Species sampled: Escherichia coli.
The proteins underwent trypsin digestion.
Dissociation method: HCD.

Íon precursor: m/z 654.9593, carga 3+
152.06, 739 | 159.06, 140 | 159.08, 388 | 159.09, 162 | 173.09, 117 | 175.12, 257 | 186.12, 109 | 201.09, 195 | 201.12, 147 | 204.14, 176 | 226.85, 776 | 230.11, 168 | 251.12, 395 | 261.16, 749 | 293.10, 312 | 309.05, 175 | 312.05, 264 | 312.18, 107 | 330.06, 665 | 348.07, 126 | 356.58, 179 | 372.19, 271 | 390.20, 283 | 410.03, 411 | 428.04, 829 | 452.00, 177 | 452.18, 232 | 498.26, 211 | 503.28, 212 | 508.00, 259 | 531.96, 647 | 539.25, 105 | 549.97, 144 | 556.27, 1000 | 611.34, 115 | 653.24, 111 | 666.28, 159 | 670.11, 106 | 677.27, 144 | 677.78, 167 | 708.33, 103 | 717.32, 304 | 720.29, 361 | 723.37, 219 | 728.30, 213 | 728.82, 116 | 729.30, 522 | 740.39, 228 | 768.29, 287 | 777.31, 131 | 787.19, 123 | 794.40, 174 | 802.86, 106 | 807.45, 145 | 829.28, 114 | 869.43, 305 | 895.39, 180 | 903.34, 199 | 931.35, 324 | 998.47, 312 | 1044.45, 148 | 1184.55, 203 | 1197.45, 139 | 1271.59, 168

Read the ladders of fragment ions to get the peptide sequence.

The precursor ion at m/z 654.9593 carries charge 3+, so its neutral mass is 1961.856 Da.

Series: y; read from: C-terminus; start: water plus a proton (19.018):
y1 175.12: +156.10 = R
y2 312.18: +137.06 = H
y3 498.26: +186.08 = W
y4 611.34: +113.08 = L/I
y5 740.39: +129.05 = E
y6 869.43: +129.04 = E
y7 998.47: +129.04 = E
y8 1184.55: +186.08 = W
y9 1271.59: +87.04 = S
Interval from the last y ion to the full peptide (MH+): 691.27 = an unassigned stretch

Start at 1.007 (a proton) and follow the b series from the N-terminus:
b2 159.08: +158.07 = a gap, perhaps A + S, or G + T
b3 230.11: +71.03 = A

Across the two ladders, b 230.11 to the complement of y 1271.59: 462.17 = an unassigned stretch

These singly charged ions give only part of the sequence: <158.07>A<462.17>SWEEELWHR. L stands for leucine or isoleucine, which have the same mass.

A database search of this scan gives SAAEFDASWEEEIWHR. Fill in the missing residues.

158.07: SA, 158.069 by calculation
462.17: EFDA, 462.175 by calculation
Whole peptide: calculated 1961.854 Da, measured 1961.856.

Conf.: 0.99
Ions assigned: b2 = 159.08, Imm-W = 159.09, y1 = 175.12, b3 = 230.11, y2 = 312.18, y3 = 498.26, y4 = 611.34, y5 = 740.39, y12 2+ = 802.86, y6 = 869.43, y7 = 998.47, y8 = 1184.55, y9 = 1271.59